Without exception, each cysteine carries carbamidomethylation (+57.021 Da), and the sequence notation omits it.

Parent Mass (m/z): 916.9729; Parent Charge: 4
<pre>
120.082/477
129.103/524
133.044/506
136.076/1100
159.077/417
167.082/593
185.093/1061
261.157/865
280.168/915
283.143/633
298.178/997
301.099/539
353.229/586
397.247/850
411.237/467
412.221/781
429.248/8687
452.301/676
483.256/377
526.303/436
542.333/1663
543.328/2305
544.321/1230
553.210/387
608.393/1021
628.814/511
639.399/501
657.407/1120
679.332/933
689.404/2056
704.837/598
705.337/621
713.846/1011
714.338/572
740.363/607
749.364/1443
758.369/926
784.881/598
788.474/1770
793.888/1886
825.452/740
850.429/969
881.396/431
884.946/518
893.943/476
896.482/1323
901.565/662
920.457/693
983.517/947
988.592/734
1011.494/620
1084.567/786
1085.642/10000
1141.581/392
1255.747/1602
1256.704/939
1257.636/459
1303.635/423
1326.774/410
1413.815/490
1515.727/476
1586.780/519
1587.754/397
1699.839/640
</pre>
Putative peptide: RPVVGVGCASTGDTSAALSAYCASAGIPSIVFLPANK - very high
Modifications: only the fixed ones | Theoretical neutral mass: 3663.8389 Da | Error: +6.4 ppm | Matched intensity: 86% | Bond coverage: 25 of 36 | Measured neutral mass: 3663.862 Da | Order taken from the database: R1-V3, G5-V6, G7-C8, S15-A16, A20-A23, G26-I27, P34-A35, N36-K37
Marked peaks: 120.08 -> imm. F | 129.10 -> y1-H2O | 133.04 -> imm. C(cam) | 136.08 -> imm. Y | 159.08 -> int. AS | 167.08 -> int. PS-H2O | 185.09 -> int. PS | 261.16 -> y2 | 280.17 -> int. IPS-H2O | 283.14 -> int. PAN | 298.18 -> int. IPS | 353.23 -> b3 | 397.25 -> int. PSIV | 411.24 -> y4-H2O | 412.22 -> y4-NH3 | 429.25 -> y4 | 452.30 -> b4 | 483.26 -> b10-H2O++ | 542.33 -> y5 | 543.33 -> y10++ | 608.39 -> b6 | 628.81 -> b13++ | 679.33 -> b14++ | 689.40 -> y6 | 713.85 -> b15-H2O++ | 714.34 -> b15-NH3++ | 749.36 -> b16-H2O++ | 758.37 -> b16++ | 784.88 -> b17-H2O++ | 788.47 -> y7 | 793.89 -> b17++ | 825.45 -> b8 | 850.43 -> b18++ | 884.95 -> b19-H2O++ | 893.94 -> b19++ | 896.48 -> b9 | 901.57 -> y8 | 920.46 -> b20-H2O++ | 983.52 -> b10 | 988.59 -> y9 | 1084.57 -> b11 | 1085.64 -> y10 | 1141.58 -> b12 | 1255.75 -> y12 | 1326.77 -> y13 | 1413.82 -> y14 | 1515.73 -> b16 | 1586.78 -> b17 | 1699.84 -> b18

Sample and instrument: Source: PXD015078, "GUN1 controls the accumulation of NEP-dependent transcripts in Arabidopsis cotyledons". The specimen is from Arabidopsis thaliana. Conditions of this sample: strain: Col-0; genotype: wild type; material: seedlings (cotyledons); treatment: lincomycin; time: 6 days after sowing; extract: soluble protein fraction. The proteins underwent trypsin digestion. Spectra from Q Exactive.